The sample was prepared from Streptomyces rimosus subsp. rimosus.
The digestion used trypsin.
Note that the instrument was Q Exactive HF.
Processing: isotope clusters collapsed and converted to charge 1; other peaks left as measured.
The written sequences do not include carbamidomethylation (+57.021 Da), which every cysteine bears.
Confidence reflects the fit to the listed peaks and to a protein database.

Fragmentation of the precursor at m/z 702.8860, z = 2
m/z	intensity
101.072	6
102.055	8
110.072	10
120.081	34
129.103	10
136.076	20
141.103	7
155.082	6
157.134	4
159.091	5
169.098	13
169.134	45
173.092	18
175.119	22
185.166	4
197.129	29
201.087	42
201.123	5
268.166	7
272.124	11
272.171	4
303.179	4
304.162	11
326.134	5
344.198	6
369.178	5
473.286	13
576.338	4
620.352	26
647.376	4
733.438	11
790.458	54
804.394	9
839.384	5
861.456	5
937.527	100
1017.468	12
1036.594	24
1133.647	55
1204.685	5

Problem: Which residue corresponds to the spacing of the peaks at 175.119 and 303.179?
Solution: The gap comes to 128.060. The residue that fits is glutamine (Q), residue mass 128.059.

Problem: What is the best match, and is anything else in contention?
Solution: AEAPVFGLFGIQR
Estimated probability: 99%

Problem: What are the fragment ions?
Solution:
175.119	y1 +R
303.179	y2 +Q
473.286	y4 +GI
620.352	y5 +F
733.438	y6 +L
790.458	y7 +G
937.527	y8 +F
1036.594	y9 +V
1133.647	y10 +P
1204.685	y11 +A
201.087	b2 +AE
272.124	b3 +A
369.178	b4 +P
173.092	a2
141.103	internal AP-CO
169.098	internal AP
169.134	internal PV-CO
197.129	internal PV
268.166	internal APV
344.198	internal PVF
101.072	imm Q
102.055	imm E
120.081	imm F

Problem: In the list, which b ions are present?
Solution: b2, b3 and b4.

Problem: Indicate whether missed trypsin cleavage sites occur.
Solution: No site was missed.

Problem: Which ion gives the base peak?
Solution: m/z 937.527 is y8: the last 8 residues (FGLFGIQR), charge 1+.

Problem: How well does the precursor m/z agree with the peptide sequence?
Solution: That is an error of +0.9 ppm, since the calculated m/z is 702.8853.